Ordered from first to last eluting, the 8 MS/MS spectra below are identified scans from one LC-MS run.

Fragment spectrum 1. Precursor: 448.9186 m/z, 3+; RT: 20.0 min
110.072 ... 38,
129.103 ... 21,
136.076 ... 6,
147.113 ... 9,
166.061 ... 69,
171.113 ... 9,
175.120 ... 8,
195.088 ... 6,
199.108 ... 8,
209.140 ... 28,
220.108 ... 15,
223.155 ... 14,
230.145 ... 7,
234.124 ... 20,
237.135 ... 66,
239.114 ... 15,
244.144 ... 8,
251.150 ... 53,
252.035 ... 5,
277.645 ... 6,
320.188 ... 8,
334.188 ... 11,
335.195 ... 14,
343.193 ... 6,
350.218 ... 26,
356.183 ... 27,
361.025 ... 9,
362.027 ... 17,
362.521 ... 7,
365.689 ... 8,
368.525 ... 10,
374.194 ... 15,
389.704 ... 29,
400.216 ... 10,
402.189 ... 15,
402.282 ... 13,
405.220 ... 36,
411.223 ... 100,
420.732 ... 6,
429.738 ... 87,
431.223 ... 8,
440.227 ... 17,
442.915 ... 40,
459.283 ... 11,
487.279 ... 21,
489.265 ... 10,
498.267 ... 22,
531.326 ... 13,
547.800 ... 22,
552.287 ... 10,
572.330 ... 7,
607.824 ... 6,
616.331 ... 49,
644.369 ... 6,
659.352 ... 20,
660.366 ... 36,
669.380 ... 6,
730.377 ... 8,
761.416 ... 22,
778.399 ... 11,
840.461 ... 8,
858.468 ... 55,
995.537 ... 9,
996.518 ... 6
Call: IHVHPTEEVRK - almost certain, 99%
PTMs: none
Theoretical neutral mass: 1343.7310 Da
Intensity explained: 65%
Backbone bonds with an ion: 9 of 10
Protein: glucuronosyltransferase (WBGene00092700, A0A2A6CVU3)
Ion assignments:
* 110.07 = Imm-H
* 129.10 = y1-H2O
* 147.11 = y1
* 171.11 = internal PT-CO
* 199.11 = internal PT
* 209.14 = internal HV-CO
* 223.16 = a2
* 237.14 = internal HV
* 244.14 = b4++
* 251.15 = b2
* 334.19 = b6-H2O++
* 343.19 = b6++
* 350.22 = b3
* 374.19 = internal HVH
* 402.28 = y3
* 411.22 = y10+++
* 420.73 = y7-H2O++
* 429.74 = y7++
* 442.92 = parent-H2O+++
* 459.28 = a4
* 487.28 = b4
* 489.27 = y8-H2O++
* 498.27 = y8++
* 531.33 = y4
* 547.80 = y9++
* 607.82 = y10-NH3++
* 616.33 = y10++
* 660.37 = y5
* 761.42 = y6
* 840.46 = y7-H2O
* 858.47 = y7
* 995.54 = y8

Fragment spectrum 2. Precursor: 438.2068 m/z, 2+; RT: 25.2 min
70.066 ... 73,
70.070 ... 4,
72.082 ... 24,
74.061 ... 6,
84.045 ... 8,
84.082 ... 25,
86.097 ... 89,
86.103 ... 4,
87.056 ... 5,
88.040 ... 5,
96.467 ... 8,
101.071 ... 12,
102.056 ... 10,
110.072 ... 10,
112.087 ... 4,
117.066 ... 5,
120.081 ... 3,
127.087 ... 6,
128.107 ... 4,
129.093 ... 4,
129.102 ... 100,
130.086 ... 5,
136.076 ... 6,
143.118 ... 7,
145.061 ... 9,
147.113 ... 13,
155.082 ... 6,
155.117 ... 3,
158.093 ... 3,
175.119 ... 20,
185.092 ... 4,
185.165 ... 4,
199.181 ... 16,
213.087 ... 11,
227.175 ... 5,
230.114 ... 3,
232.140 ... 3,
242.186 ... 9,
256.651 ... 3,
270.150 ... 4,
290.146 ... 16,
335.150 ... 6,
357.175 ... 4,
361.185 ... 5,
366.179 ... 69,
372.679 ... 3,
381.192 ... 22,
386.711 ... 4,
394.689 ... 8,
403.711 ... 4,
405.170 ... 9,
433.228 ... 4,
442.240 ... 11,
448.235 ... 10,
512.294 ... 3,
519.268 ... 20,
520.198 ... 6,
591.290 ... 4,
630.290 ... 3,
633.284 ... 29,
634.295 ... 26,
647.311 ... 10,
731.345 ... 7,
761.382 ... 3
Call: SGPDAIC(+57.02)R - almost certain, 99%
PTMs: carbamidomethylation on C7
Theoretical neutral mass: 874.3967 Da
Intensity explained: 46%
Backbone bonds with an ion: 7 of 7
Protein: Mup-4 (WBGene00092156, A0A2A6BPP4)
Ion assignments:
* 70.07 = Imm-P
* 86.10 = Imm-L/I
* 88.04 = Imm-D
* 112.09 = Imm-R-NH3
* 117.07 = a2
* 127.09 = internal GP-CO
* 145.06 = b2
* 155.08 = internal GP
* 158.09 = y1-NH3
* 175.12 = y1
* 185.09 = internal PD-CO
* 213.09 = internal PD
* 335.15 = y2
* 357.18 = y6-H2O++
* 366.18 = y6++
* 394.69 = y7++
* 448.24 = y3
* 519.27 = y4
* 634.30 = y5
* 731.35 = y6

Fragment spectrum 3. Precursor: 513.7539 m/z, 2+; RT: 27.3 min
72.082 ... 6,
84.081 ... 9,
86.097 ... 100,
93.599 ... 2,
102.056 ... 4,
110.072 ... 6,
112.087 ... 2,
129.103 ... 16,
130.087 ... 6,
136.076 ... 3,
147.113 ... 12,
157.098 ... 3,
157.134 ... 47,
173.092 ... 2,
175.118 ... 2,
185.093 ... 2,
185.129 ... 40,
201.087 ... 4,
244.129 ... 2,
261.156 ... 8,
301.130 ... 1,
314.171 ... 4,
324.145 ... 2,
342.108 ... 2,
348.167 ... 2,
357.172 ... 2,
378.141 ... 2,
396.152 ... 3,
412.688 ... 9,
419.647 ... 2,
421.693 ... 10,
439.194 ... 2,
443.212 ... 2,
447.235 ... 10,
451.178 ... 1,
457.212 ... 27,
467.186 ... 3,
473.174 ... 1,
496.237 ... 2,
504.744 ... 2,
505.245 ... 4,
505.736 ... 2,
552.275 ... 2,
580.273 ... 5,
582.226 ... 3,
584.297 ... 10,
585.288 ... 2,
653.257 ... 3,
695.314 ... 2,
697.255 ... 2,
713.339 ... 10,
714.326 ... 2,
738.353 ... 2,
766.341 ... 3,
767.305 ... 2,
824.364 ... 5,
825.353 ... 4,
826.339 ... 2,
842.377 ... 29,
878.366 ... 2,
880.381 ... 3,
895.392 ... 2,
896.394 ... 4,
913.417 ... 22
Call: LAEEHWNK - almost certain, 99%
PTMs: none
Theoretical neutral mass: 1025.4930 Da
Intensity explained: 87%
Backbone bonds with an ion: 7 of 7
Protein: Uncharacterized protein (WBGene00112426, A0A2A6CCN8)
Ion assignments:
* 84.08 = Imm-K-NH3
* 86.10 = Imm-L/I
* 102.06 = Imm-E
* 110.07 = Imm-H
* 129.10 = y1-H2O
* 130.09 = y1-NH3
* 147.11 = y1
* 157.13 = a2
* 173.09 = internal AE-CO
* 185.13 = b2
* 201.09 = internal AE
* 244.13 = y2-NH3
* 261.16 = y2
* 301.13 = internal WN
* 314.17 = b3
* 324.15 = internal HW
* 348.17 = y5-H2O++
* 357.17 = y5++
* 378.14 = internal EEH-H2O
* 396.15 = internal EEH
* 412.69 = y6-H2O++
* 421.69 = y6++
* 443.21 = b4
* 447.24 = y3
* 457.21 = y7++
* 467.19 = internal AEEH
* 504.74 = parent-H2O++
* 505.25 = parent-NH3++
* 552.28 = a5
* 580.27 = b5
* 584.30 = y4
* 713.34 = y5
* 824.36 = y6-H2O
* 825.35 = y6-NH3
* 842.38 = y6
* 896.39 = y7-NH3
* 913.42 = y7

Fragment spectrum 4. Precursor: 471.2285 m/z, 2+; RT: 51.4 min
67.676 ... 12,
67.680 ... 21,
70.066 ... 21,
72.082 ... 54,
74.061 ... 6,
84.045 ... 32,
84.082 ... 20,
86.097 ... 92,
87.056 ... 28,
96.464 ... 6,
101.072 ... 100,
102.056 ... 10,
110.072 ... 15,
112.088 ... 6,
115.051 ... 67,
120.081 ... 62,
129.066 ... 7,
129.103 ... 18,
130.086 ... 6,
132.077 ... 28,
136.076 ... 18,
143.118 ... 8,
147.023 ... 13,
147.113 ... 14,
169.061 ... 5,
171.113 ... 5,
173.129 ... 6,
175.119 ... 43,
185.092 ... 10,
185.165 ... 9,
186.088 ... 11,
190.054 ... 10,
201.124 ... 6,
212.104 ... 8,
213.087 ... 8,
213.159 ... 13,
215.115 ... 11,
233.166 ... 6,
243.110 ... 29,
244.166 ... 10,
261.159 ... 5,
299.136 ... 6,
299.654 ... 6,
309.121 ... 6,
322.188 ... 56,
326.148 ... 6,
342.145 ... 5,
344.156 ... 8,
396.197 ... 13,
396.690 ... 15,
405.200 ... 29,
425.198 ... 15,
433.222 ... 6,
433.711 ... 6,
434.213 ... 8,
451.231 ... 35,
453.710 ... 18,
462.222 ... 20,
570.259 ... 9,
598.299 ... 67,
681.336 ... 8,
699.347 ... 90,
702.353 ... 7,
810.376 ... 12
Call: GGQTFEFR - almost certain, 99%
PTMs: none
Theoretical neutral mass: 940.4403 Da
Intensity explained: 57%
Backbone bonds with an ion: 6 of 7
Protein: non-specific serine/threonine protein kinase (WBGene00101247, A0A2A6BY02)
Ion assignments:
* 74.06 = Imm-T
* 84.05 = Imm-E-H2O
* 87.06 = a2
* 101.07 = Imm-Q
* 102.06 = Imm-E
* 112.09 = Imm-R-NH3
* 115.05 = b2
* 120.08 = Imm-F
* 175.12 = y1
* 186.09 = internal GQ
* 215.12 = a3
* 243.11 = b3
* 299.65 = y4++
* 322.19 = y2
* 326.15 = b4-H2O
* 344.16 = b4
* 405.20 = y6-H2O++
* 433.22 = y3-H2O
* 433.71 = y7-H2O++
* 451.23 = y3
* 462.22 = parent-H2O++
* 598.30 = y4
* 681.34 = y5-H2O
* 699.35 = y5
* 810.38 = y6-NH3

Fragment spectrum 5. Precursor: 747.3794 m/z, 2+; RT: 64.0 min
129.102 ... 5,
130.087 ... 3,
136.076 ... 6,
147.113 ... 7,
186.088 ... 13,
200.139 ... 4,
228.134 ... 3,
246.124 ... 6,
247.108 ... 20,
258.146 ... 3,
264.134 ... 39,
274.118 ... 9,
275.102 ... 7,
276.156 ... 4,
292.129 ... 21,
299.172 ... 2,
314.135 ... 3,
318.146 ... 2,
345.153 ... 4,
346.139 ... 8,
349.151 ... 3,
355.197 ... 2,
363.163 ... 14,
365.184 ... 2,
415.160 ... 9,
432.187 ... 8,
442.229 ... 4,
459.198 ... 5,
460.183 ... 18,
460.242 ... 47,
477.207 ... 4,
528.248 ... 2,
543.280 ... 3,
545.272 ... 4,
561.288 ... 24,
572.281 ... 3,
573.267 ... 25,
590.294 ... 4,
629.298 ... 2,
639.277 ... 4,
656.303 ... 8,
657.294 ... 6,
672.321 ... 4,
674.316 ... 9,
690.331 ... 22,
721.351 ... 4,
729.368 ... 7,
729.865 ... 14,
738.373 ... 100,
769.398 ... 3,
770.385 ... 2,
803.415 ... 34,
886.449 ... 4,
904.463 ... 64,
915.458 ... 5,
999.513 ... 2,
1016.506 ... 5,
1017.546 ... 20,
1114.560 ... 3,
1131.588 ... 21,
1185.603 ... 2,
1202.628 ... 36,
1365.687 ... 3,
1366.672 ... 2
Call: QYANLTLETPSEK - almost certain, 99%
PTMs: none
Theoretical neutral mass: 1492.7409 Da
Intensity explained: 82%
Backbone bonds with an ion: 11 of 12
Ion assignments:
* 129.10 = y1-H2O
* 130.09 = y1-NH3
* 136.08 = Imm-Y
* 147.11 = y1
* 186.09 = internal AN
* 200.14 = internal NL-CO
* 228.13 = internal NL
* 258.15 = y2-H2O
* 264.13 = a2
* 274.12 = b2-H2O
* 275.10 = b2-NH3
* 276.16 = y2
* 292.13 = b2
* 299.17 = internal ANL
* 314.14 = internal PSE
* 345.15 = b3-H2O
* 346.14 = b3-NH3
* 349.15 = internal YAN
* 363.16 = b3
* 442.23 = y4-H2O
* 459.20 = b4-H2O
* 460.18 = b4-NH3
* 460.24 = y4
* 477.21 = b4
* 543.28 = y5-H2O
* 561.29 = y5
* 572.28 = b5-H2O
* 573.27 = b5-NH3
* 590.29 = b5
* 672.32 = y6-H2O
* 674.32 = b6-NH3
* 690.33 = y6
* 738.37 = parent-H2O++
* 803.42 = y7
* 886.45 = y8-H2O
* 904.46 = y8
* 915.46 = b8-H2O
* 1016.51 = b9-H2O
* 1017.55 = y9
* 1185.60 = y11-NH3
* 1202.63 = y11
* 1365.69 = y12

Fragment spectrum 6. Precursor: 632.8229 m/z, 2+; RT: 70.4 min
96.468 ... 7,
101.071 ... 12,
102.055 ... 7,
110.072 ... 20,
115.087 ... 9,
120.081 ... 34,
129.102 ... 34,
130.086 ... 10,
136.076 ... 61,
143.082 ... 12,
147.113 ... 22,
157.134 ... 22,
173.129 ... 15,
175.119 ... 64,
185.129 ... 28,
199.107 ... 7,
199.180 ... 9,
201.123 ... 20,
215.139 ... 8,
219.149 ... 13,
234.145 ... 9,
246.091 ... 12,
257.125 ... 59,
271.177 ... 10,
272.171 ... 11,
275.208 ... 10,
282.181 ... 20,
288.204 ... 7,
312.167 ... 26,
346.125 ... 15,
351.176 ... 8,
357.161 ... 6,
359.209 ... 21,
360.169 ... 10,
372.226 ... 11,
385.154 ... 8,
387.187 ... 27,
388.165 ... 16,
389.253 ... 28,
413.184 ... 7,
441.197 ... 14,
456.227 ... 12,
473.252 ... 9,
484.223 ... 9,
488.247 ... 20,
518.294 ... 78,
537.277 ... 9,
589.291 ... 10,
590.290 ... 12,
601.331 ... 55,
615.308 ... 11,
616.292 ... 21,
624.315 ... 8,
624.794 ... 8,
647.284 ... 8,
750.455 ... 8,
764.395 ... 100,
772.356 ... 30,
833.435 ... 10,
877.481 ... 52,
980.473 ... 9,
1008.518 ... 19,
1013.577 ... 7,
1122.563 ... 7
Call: AANMLYLESPR - almost certain, 99%
PTMs: none
Theoretical neutral mass: 1263.6282 Da
Intensity explained: 43%
Backbone bonds with an ion: 8 of 10
Ion assignments:
* 102.06 = Imm-E
* 115.09 = a2
* 136.08 = Imm-Y
* 143.08 = b2
* 175.12 = y1
* 246.09 = internal NM
* 257.13 = b3
* 272.17 = y2
* 360.17 = a4
* 388.17 = b4
* 484.22 = b5-NH3
* 488.25 = y4
* 601.33 = y5
* 624.32 = parent-NH3++
* 647.28 = b6-NH3
* 764.40 = y6
* 877.48 = y7
* 1008.52 = y8
* 1122.56 = y9

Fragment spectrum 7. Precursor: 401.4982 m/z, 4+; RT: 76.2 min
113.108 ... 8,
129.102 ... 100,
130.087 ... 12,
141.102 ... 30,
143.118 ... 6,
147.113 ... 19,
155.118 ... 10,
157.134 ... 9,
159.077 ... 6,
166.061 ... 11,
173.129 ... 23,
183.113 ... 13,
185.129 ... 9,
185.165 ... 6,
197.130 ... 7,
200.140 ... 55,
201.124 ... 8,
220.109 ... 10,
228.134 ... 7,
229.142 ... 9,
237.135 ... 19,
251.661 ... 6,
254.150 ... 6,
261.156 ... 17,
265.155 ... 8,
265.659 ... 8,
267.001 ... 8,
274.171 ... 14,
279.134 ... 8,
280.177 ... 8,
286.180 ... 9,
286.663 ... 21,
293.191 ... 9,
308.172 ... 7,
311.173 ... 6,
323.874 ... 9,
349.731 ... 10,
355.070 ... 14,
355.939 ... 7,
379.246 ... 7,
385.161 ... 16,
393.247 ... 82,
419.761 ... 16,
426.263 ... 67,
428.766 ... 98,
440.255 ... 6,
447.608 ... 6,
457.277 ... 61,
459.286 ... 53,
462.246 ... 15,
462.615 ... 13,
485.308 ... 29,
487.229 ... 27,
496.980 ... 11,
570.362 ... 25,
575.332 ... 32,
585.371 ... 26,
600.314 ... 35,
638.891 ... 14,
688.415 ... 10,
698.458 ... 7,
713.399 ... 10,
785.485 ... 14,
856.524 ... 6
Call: NLVHGILASIKPVNK - almost certain, 99%
PTMs: none
Theoretical neutral mass: 1601.9617 Da
Intensity explained: 71%
Backbone bonds with an ion: 12 of 14
Protein: Glutamate dehydrogenase (WBGene00304687, A0A8R1V652)
Ion assignments:
* 129.10 = y1-H2O
* 130.09 = y1-NH3
* 147.11 = y1
* 157.13 = internal LA-CO
* 159.08 = internal AS
* 173.13 = internal SI-CO
* 183.11 = internal SI-H2O
* 185.13 = internal LA
* 197.13 = internal PV
* 200.14 = a2
* 201.12 = internal SI
* 228.13 = b2
* 229.14 = y4++
* 237.14 = internal VH
* 261.16 = y2
* 286.18 = y8+++
* 293.19 = y5++
* 308.17 = internal HGI
* 311.17 = internal PVN
* 323.87 = y9+++
* 349.73 = y6++
* 393.25 = y7++
* 419.76 = y8-H2O++
* 426.26 = y12+++
* 428.77 = y8++
* 440.26 = y4-NH3
* 457.28 = y4
* 459.29 = y13+++
* 485.31 = y9++
* 496.98 = y14+++
* 570.36 = y11++
* 585.37 = y5
* 638.89 = y12++
* 698.46 = y6
* 785.49 = y7
* 856.52 = y8

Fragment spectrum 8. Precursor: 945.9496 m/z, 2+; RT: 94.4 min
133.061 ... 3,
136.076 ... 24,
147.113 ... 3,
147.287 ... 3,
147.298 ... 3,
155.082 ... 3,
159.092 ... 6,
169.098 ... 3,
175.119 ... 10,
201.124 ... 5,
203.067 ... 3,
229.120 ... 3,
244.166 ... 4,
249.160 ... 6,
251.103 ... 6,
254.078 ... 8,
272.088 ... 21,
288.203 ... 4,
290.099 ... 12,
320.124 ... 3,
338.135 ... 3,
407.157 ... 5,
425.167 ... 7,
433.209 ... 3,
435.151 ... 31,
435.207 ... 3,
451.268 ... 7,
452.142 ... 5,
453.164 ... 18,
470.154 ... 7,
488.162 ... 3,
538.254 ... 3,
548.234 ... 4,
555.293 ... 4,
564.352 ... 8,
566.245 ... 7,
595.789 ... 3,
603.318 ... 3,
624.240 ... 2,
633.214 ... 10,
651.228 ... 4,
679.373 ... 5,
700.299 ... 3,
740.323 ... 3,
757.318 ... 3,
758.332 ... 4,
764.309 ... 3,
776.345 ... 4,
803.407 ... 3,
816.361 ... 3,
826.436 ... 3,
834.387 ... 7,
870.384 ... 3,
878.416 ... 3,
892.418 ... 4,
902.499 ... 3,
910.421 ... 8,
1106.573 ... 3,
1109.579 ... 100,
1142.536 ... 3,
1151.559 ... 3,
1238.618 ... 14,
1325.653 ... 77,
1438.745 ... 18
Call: DSSYISEPWFDIYLR - almost certain, 99%
PTMs: none
Theoretical neutral mass: 1889.8836 Da
Intensity explained: 74%
Backbone bonds with an ion: 12 of 14
Protein: Prx-14 (WBGene00281276, A0A2A6BH55)
Ion assignments:
* 136.08 = Imm-Y
* 159.09 = Imm-W
* 175.12 = y1
* 201.12 = internal IS
* 203.07 = b2
* 229.12 = internal DI
* 251.10 = internal SY
* 272.09 = b3-H2O
* 288.20 = y2
* 290.10 = b3
* 320.12 = internal SSY-H2O
* 338.14 = internal SSY
* 425.17 = a4
* 435.15 = b4-H2O
* 451.27 = y3
* 453.16 = b4
* 538.25 = a5
* 548.23 = b5-H2O
* 555.29 = y8++
* 564.35 = y4
* 566.25 = b5
* 679.37 = y5
* 764.31 = b7-H2O
* 826.44 = y6
* 1109.58 = y8
* 1238.62 = y9
* 1325.65 = y10
* 1438.75 = y11

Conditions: Organisms in this study: Caenorhabditis briggsae and Pristionchus pacificus. The study tests whether the nematode GTSF-1 binds the RNA-dependent RNA polymerase RRF-3, rather than PIWI, across nematode species, and maps the binding domain. Immunoprecipitation with mass spectrometry of GTSF-1 from gravid adult lysates of C. briggsae and P. pacificus was compared with rabbit IgG control pull-downs or gtsf-1 deletion animals, with 4 biological replicates. The sample: material: whole animals (gravid adults); genotype: wild type; treatment: IgG control (rabbit IgG); time: adult; extract: immunoprecipitation. The digest was prepared with trypsin. MS2 spectra: HCD, acquired on Q Exactive Plus.